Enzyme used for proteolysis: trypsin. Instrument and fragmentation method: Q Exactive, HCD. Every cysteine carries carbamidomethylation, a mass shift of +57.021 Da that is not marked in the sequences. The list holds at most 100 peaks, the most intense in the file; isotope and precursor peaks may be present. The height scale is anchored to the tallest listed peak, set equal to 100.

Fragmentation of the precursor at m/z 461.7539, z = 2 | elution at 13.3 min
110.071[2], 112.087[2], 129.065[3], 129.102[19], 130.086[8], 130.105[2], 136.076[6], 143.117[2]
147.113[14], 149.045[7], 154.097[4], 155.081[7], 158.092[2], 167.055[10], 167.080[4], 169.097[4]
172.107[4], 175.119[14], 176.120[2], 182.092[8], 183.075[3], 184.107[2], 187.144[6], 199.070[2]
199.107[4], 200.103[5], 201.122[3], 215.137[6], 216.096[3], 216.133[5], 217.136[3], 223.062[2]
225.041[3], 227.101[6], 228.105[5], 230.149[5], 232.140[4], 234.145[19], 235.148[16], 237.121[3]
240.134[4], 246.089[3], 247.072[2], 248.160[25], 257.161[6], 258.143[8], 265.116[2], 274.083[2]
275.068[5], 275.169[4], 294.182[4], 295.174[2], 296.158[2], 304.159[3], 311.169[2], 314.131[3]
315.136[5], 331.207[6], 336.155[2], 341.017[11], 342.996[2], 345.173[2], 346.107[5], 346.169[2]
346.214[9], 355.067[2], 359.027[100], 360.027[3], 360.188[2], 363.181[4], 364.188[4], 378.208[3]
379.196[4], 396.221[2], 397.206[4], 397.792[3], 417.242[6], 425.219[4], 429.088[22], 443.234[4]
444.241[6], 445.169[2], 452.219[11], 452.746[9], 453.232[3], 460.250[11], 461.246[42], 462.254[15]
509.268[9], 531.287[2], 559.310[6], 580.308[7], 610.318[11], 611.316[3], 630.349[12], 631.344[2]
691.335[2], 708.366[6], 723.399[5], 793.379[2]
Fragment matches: 147.113 is y1 +K | 275.169 is y2 +Q | 346.214 is y3 +A | 509.268 is y4 +Y | 610.318 is y5 +T | 723.399 is y6 +L | 200.103 is b2 +QA | 129.102 is y1-H2O | 130.086 is y1-NH3 | 257.161 is y2-H2O | 258.143 is y2-NH3 | 182.092 is b2-H2O | 183.075 is b2-NH3 | 295.174 is b3-H2O | 296.158 is b3-NH3 | 396.221 is b4-H2O | 397.206 is b4-NH3 | 172.107 is a2 | 452.746 is prec-H2O(2+) | 453.232 is prec-NH3(2+) | 136.076 is imm(Y) | 130.105 is y1-H2O 13C | 611.316 is y5 13C
Possible identities:
1. QALTYAQK, 0.99
Theoretical neutral mass: 921.4920 Da; Error: +1.4 ppm; Share of listed intensity explained: 21%; Precursor neutral mass: 921.493 Da